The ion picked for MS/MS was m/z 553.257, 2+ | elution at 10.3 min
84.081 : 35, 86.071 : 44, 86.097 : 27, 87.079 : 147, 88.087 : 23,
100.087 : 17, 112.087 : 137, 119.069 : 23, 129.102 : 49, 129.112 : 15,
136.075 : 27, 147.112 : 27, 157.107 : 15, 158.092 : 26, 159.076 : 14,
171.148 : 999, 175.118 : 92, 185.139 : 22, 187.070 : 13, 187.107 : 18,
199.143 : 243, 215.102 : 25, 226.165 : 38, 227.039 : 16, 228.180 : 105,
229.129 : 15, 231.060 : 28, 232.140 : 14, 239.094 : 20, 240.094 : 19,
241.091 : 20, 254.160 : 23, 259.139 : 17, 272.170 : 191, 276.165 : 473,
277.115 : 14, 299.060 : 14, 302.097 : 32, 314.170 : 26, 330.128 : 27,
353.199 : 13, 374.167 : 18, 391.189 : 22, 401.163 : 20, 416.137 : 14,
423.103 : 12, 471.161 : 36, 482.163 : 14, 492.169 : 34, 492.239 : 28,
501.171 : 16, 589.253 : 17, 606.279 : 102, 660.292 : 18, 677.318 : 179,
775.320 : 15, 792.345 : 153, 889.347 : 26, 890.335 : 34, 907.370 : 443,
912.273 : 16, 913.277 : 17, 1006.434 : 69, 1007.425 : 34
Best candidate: VVDDANTDTR, 99%
Modified residues: none
Elemental formula: C43H72N14O20
Calculated monoisotopic mass: 1104.5047 Da
Matched intensity: 74%
Backbone bonds with an ion: 9 of 9
From protein: BFN domain-containing protein (NITMOv2_1763, A0A0K2GB60)
Protein positions: 20-29
Organism: Nitrospira moscoviensis
Assignments:
- 171.15: a2
- 276.17: y2
- 907.37: y8
- 199.14: b2
- 677.32: y6
- 792.35: y7
- 112.09: imm R-NH3
- 606.28: y5
- 175.12: y1
- 1006.43: y9
- 890.34: y8-NH3
- 302.10: int(DDA)
- 492.24: y4
- 231.06: int(DD)
- 330.13: int(VDD)
- 158.09: y1-NH3
- 314.17: b3
- 215.10: int(VD)
- 391.19: y3
- 401.16: int(VDDA)
- 374.17: y3-NH3
- 660.29: y6-NH3
- 187.11: int(VD-CO)
- 259.14: y2-NH3
- 589.25: y5-NH3
- 157.11: y1-H2O
- 129.11: imm R
- 775.32: y7-NH3
- 416.14: int(DDAN)
- 159.08: int(DA-CO)
- 187.07: int(DA)

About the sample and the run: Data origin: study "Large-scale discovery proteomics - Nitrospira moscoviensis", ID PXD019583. Sample: Nitrospira moscoviensis. Deep discovery proteomics of the nitrite-oxidizing bacterium Nitrospira moscoviensis grown on nitrite in a membrane bioreactor, to confirm expression of a genome-scale metabolic model. A soluble/whole-cell protein digest was split into 8 high pH reversed-phase fractions, and a membrane protein fraction was digested with five protease schemes; each was injected in duplicate. Sample details: run type: fraction series; strain: M-1; genome: NZ_CP011801.1; material: cells; medium: NOB mineral salts medium with nitrite; setting: membrane bioreactor, steady state; extract: soluble protein fraction, high pH reversed-phase fractionated; fraction: high pH fraction 1. Enzyme: trypsin. Spectrometer: Q Exactive.